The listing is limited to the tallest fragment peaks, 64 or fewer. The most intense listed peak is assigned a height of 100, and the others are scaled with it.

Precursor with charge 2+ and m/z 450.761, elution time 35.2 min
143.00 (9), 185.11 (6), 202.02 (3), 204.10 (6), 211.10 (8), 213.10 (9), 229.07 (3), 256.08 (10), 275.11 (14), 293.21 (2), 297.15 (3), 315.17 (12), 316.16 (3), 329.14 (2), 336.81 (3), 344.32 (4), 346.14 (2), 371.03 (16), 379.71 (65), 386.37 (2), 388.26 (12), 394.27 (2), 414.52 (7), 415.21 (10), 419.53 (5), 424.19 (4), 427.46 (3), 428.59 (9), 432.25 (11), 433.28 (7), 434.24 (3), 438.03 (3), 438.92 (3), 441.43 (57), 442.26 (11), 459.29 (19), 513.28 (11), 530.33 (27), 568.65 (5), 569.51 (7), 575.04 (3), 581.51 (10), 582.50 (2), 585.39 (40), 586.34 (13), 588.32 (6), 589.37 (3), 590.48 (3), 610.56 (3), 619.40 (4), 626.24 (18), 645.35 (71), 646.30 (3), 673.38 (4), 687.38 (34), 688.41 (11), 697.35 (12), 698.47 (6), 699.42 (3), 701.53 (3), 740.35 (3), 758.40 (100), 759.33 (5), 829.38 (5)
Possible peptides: {"AALDALAQK": "99%"}
Elemental formula: C39H69N11O13 | Calculated mass: 899.5076 Da | Backbone bonds with an ion: 7 of 8 | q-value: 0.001
Ions assigned: 143.00 b2; 256.08 b3; 275.11 y2; 329.14 y3-NH3; 346.14 y3; 379.71 y7(2+); 415.21 y8(2+); 424.19 b5-H2O; 441.43 p-H2O(2+); 459.29 y4; 513.28 y5-NH3; 530.33 y5; 626.24 b7; 645.35 y6; 646.30 y6 isotope; 740.35 y7-H2O; 758.40 y7; 759.33 y7 isotope; 829.38 y8

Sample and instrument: Proteins were subjected to digestion with trypsin. Fragment spectra were generated by CID and measured on LTQ Orbitrap Velos. The fragment scans are low resolution (about ±0.5 m/z).